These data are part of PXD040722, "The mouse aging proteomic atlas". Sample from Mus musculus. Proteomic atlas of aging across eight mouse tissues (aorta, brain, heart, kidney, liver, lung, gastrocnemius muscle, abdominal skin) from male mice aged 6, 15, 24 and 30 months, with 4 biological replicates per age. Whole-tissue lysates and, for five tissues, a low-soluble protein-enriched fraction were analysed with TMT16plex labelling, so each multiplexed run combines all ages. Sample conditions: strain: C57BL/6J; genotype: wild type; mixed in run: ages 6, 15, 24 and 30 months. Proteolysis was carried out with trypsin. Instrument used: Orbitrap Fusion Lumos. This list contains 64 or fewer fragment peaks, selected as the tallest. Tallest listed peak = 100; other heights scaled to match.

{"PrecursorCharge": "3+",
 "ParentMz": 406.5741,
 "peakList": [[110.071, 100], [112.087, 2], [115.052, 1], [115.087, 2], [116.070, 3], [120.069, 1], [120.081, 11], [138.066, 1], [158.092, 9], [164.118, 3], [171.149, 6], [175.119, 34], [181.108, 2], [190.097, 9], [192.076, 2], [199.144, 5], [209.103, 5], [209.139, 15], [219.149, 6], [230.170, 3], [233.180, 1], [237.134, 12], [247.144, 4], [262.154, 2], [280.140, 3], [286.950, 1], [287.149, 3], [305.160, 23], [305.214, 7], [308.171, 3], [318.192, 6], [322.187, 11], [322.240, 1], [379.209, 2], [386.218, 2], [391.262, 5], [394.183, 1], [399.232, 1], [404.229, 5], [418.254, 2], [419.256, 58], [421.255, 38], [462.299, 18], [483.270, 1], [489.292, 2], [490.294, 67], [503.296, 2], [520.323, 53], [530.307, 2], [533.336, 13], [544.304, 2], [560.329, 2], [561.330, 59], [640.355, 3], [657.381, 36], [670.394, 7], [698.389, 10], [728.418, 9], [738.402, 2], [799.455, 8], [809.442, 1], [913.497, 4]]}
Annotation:
  175.119 y1 +R
  322.187 y2 +F
  421.255 y3 +V
  520.323 y4 +V
  657.381 y5 +H
  728.418 y6 +A
  799.455 y7 +A
  419.256 b1 +(+304.21)-N
  490.294 b2 +A
  561.330 b3 +A
  698.389 b4 +H
  399.232 b5++ +V
  158.092 y1-NH3
  305.160 y2-NH3
  404.229 y3-NH3
  503.296 y4-NH3
  640.355 y5-NH3
  544.304 b3-NH3
  391.262 a1
  462.299 a2
  533.336 a3
  670.394 a4
  171.149 internal-VV-CO
  181.108 internal-AH-CO
  199.144 internal-VV
  209.103 internal-AH
  209.139 internal-HV-CO
  219.149 internal-VF-CO
  237.134 internal-HV
  247.144 internal-VF
  280.140 internal-AAH
  308.171 internal-AHV
  379.209 internal-AAHV
  483.270 internal-HVVF
  110.071 imm(H)
  112.087 imm(R-NH3)
  120.081 imm(F)
  305.214 whole tag
Candidate: (+304.21)-NAAHVVFR
P(correct): 99%
PTMs: a TMTpro tag on the N-terminus
Monoisotopic mass: 1216.7001 Da
Explained intensity: 92%
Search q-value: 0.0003
Protein: Pyridine nucleotide-disulfide oxidoreductase domain-containing protein 2 (Pyroxd2, Q3U4I7)
Protein positions: 569-576
Taxon: Mus musculus
Neutral mass: 1216.700 Da